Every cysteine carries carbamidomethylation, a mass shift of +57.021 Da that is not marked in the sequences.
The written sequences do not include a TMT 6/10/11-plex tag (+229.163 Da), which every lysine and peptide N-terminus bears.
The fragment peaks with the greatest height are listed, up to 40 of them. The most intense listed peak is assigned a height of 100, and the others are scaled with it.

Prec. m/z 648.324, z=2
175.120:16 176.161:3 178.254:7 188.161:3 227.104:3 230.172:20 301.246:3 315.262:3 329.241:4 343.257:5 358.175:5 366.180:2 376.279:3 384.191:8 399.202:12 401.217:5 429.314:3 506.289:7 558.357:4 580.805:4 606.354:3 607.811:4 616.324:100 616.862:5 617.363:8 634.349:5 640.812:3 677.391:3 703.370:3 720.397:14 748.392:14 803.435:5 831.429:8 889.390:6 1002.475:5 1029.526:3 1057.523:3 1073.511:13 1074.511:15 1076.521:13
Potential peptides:
1. LM(diox)QNM(ox)PER | very likely, 90%
PTMs: dioxidation on M2 and oxidation on M5; Chemical formula: C49[13C]4H91N14[15N]O18S2; Intensity explained: 62%; Cleavages seen: 6 of 7; Protein: Large ribosomal subunit protein uL13 (rplM, B8FW04); Position in protein: 92-99; Species: Desulfitobacterium hafniense; Precursor neutral mass: 1294.633 Da; Order not fixed by the main ion series: P6-E7
Fragment matches: y1+ 175.120, internal-PE 227.104, cleaved tag 230.172, a1+ 315.262, b1+ 343.257, y3-NH3+ 384.191, y3+ 401.217, b2+ 506.289, a3+ 606.354, prec-CH4SO++ 616.324, b3+ 634.349, a4+ 720.397, b4+ 748.392, b5-CH4SO+ 831.429, y7-CH4SO+ 889.390, b7-CH4SO+ 1057.523

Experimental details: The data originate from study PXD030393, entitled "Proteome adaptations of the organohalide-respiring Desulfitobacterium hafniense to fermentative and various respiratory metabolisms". The sample was prepared from Desulfitobacterium hafniense DCB-2. The sample: strain: DCB-2; material: cells; extract: OFF-Gel peptide fraction; fraction: 06. enzyme=trypsin. Measured on Orbitrap Fusion Lumos (HCD).